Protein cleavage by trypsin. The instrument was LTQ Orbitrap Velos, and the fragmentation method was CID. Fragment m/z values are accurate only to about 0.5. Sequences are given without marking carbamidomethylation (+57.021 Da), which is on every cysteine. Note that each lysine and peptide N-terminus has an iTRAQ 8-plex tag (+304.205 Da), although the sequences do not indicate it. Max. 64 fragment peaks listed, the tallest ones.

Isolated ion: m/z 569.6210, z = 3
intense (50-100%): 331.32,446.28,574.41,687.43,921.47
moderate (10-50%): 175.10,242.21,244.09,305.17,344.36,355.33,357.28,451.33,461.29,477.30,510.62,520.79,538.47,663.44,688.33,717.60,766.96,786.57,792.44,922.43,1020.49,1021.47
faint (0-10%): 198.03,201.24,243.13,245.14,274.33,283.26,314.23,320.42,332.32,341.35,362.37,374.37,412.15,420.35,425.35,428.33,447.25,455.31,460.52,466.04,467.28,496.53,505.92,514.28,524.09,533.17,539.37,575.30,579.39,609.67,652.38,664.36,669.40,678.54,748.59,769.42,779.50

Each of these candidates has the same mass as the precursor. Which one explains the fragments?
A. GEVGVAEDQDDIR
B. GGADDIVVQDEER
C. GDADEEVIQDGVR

Option C: GDADEEVIQDGVR. Compare the matched b and y ions: 2 for A, 4 for B and 14 for C.

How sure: 99%
Assigned peaks:
- y1, 175.10
- y2, 274.33
- y3, 331.32
- y4, 446.28
- y5, 574.41
- y6, 687.43
- y6(2+), 344.36
- y7, 786.57
- b1, 362.37
- b2, 477.30
- b4, 663.44
- b5, 792.44
- b6, 921.47
- b6(2+), 461.29
- b7, 1020.49
- b11(2+), 717.60
- b12(2+), 766.96
- y3-17, 314.23
- y4-18, 428.33
- y6-18, 669.40
- y7-17, 769.42
- y4+i, 447.25
- y5+i, 575.30
- y6+i, 688.33
- b6+i, 922.43
- b7+i, 1021.47